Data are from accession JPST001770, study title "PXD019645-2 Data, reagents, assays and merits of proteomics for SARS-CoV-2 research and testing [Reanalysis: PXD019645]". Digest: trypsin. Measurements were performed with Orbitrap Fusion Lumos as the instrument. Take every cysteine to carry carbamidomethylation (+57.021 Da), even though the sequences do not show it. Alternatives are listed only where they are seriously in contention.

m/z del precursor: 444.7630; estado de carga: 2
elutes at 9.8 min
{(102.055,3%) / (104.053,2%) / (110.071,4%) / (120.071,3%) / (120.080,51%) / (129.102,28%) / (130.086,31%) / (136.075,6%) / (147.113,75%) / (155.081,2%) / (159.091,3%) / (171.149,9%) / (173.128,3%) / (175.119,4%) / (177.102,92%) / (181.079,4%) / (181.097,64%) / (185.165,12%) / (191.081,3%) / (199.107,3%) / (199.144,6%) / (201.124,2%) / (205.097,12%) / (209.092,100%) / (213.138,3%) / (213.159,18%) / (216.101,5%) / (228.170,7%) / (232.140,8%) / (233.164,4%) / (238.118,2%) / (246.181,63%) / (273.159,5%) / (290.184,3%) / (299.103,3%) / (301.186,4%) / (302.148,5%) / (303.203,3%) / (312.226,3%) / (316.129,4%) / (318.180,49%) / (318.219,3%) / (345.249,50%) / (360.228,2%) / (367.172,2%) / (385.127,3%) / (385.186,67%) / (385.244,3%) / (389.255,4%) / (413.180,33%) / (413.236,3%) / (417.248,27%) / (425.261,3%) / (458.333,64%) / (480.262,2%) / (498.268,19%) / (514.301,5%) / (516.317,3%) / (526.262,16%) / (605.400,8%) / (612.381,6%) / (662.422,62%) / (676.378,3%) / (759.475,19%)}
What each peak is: 147.113 y1 +K; 246.181 y2 +V; 345.249 y3 +V; 458.333 y4 +I; 605.400 y5 +F; 303.203 y5^2; 662.422 y6 +G; 759.475 y7 +P; 129.102 y1-18; 130.086 y1-17; 228.170 y2-18; 209.092 b2-18; 413.180 b4-18; 526.262 b5-18; 102.055 a1; 199.107 a2; 155.081 int(PG); 171.149 int(VV-28); 177.102 int(GF-28); 185.165 int(IV-28); 199.144 int(VV); 205.097 int(GF); 213.159 int(IV); 302.148 int(PGF); 312.226 int(IVV); 318.180 int(GFI); 360.228 int(FIV); 417.248 int(GFIV); 514.301 int(PGFIV); 120.080 imm F
Top candidate: EPGFIVVK
Certainty: 99%
Modifications: none; Theoretical neutral mass: 887.5117 Da; Precursor mass error: -0.2 ppm; Intensity explained: 76%; Backbone bonds with an ion: 7 of 7